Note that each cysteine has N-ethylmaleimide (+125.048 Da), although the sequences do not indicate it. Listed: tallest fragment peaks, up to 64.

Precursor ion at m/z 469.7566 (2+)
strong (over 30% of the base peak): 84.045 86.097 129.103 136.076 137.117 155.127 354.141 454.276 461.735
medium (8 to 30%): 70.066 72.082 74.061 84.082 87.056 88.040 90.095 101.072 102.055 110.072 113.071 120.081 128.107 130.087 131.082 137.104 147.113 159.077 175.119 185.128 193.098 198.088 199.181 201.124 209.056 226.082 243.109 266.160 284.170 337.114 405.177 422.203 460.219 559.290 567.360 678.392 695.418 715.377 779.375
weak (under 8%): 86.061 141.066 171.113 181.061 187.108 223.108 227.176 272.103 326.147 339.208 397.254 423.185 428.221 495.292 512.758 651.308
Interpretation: ENQIGLEK(+8), 99%
Mods: a heavy SILAC label on K8
Theoretical neutral mass: 937.4960 Da
Error: +2.8 ppm
Intensity explained: 45%
Backbone bonds with an ion: 6 of 7
Source protein: GH01188p (Dmel\CG5886, Q9VBL3)
Organism: Drosophila melanogaster
Observed mass: 937.499 Da
Residues the ladder does not order: E1-N2
Assignments: {"y4": 454.276, "Imm-L/I": 86.097, "b3-H2O": 354.141, "Imm-E-H2O": 84.045, "y1-H2O": 137.117, "y1": 155.127, "y5": 567.360, "b2-H2O": 226.082, "a1": 102.055, "Imm-Q": 101.072, "y2": 284.170, "y2-H2O": 266.160, "Imm-N": 87.056, "y6": 695.418, "y6-NH3": 678.392, "y3": 397.254, "y6-H2O++": 339.208}

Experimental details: The sample originates from Drosophila melanogaster. Sample details: strain: S2R+; material: cells; silac mix: Hakai knockdown (heavy) vs lacZ control knockdown (light), forward. enzyme=trypsin. The fragmentation method was HCD, and the measurements were made on Q Exactive Plus.